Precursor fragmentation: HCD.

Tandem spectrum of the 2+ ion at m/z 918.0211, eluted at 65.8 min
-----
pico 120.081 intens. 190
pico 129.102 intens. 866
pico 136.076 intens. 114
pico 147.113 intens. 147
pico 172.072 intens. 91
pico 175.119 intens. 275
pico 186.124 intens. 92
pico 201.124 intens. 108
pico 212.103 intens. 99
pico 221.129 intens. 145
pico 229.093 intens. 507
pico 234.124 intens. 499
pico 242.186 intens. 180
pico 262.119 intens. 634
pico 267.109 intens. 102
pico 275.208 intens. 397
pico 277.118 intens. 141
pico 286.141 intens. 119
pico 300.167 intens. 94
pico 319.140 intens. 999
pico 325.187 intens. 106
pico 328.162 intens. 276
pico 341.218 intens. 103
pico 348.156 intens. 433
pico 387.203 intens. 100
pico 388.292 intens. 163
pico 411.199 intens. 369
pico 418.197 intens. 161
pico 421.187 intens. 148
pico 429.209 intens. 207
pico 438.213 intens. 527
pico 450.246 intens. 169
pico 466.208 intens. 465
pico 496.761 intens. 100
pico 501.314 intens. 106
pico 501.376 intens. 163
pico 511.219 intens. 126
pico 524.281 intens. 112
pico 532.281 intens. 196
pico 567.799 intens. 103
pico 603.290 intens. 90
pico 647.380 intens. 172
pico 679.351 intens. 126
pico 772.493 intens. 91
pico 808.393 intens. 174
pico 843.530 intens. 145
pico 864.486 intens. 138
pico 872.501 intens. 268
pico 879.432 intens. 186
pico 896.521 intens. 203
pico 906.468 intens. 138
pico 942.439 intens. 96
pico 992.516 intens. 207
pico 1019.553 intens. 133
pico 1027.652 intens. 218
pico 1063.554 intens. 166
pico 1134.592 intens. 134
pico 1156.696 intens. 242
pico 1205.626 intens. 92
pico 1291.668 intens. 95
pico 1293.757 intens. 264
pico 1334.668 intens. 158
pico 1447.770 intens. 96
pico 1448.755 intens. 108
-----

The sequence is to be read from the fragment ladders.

The precursor sits at m/z 918.0211 with charge 2+, so the neutral mass is 1834.028 Da.

y ladder from the C-terminus, baseline water + proton = 19.018:
y1 147.113: +128.095 = K
y2 275.208: +128.095 = K
y3 388.292: +113.084 = L/I
y4 501.376: +113.084 = L/I
y(n) 772.493: +271.117 = tentatively D + R, order unknown
y(n) 843.530: +71.037 = A
y(n) 1027.652: +184.122 = tentatively A + L/I, order unknown
y(n) 1156.696: +129.044 = E
y(n) 1293.757: +137.061 = H
Interval from the last y ion to the full peptide (MH+): 541.28 = an unresolved gap

b series (read from the N-terminus; start 1.007, a proton):
b2 172.072: +171.065 = tentatively G + N, order unknown
b3 229.093: +57.021 = G
b4 328.162: +99.069 = V
b5 429.209: +101.047 = T
b7 679.351: +250.142 = tentatively H + L/I, order unknown
b8 808.393: +129.042 = E
b9 879.432: +71.039 = A
b10 992.516: +113.084 = L/I
b11 1063.554: +71.038 = A
b12 1134.592: +71.038 = A
b13 1205.626: +71.034 = A
b14 1334.668: +129.042 = E

Given the precursor mass, the b ion at 429.209 and the y ion at 1293.757 break bonds that are 113.08 apart: L/I

Partial sequence: [171.065]GVTLHEALAAAELLKK. Each L may be isoleucine.

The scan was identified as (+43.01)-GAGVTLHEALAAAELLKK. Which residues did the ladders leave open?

171.065 Da is (+43.01)-GA, whose residues add up to 171.064.
Total: 1834.031 Da calculated, 1834.028 Da from the precursor.

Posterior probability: 0.99
Ions assigned:
y1-H2O+	129.102
y1+	147.113
b2+	172.072
b3+	229.093
y2+	275.208
a4+	300.167
b4+	328.162
y3+	388.292
b5-H2O+	411.199
b5+	429.209
b10++	496.761
y4+	501.376
b6-H2O+	524.281
b11++	532.281
b12++	567.799
y12++	647.380
b7+	679.351
y7+	772.493
b8+	808.393
y8+	843.530
b9+	879.432
b10+	992.516
y10+	1027.652
b11+	1063.554
b12+	1134.592
y11+	1156.696
b13+	1205.626
y12+	1293.757
b14+	1334.668